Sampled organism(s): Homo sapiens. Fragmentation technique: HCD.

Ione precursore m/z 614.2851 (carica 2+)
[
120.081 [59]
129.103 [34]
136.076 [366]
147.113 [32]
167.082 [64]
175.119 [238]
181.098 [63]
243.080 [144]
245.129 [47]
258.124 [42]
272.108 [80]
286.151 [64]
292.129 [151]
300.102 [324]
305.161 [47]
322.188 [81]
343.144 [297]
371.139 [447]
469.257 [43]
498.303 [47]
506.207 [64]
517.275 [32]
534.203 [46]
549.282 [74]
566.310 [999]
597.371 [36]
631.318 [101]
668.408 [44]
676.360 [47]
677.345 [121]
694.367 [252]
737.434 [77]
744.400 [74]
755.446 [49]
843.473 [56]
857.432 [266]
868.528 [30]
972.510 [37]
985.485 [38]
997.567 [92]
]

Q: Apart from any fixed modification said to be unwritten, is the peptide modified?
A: Yes, it is modified: cyclisation to pyroglutamate on the N-terminus.

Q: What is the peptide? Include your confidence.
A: [Gln->pyro-Glu]-QMGAYQPFFR
Conf.: almost certain
Competing matches: none close

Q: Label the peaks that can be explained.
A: 120.081 [Imm-F], 136.076 [Imm-Y], 175.119 [y(1)], 243.080 [b(2)], 245.129 [internal PF], 272.108 [a(3)], 292.129 [internal YQ], 300.102 [b(3)], 305.161 [y(2)-NH3], 322.188 [y(2)], 343.144 [a(4)], 371.139 [b(4)], 469.257 [y(3)], 506.207 [a(5)], 534.203 [b(5)], 549.282 [y(4)-NH3], 566.310 [y(4)], 677.345 [y(5)-NH3], 694.367 [y(5)], 857.432 [y(6)], 985.485 [y(8)]

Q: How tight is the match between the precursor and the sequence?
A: Calculation gives m/z 614.2844, hence an error of +1.1 ppm.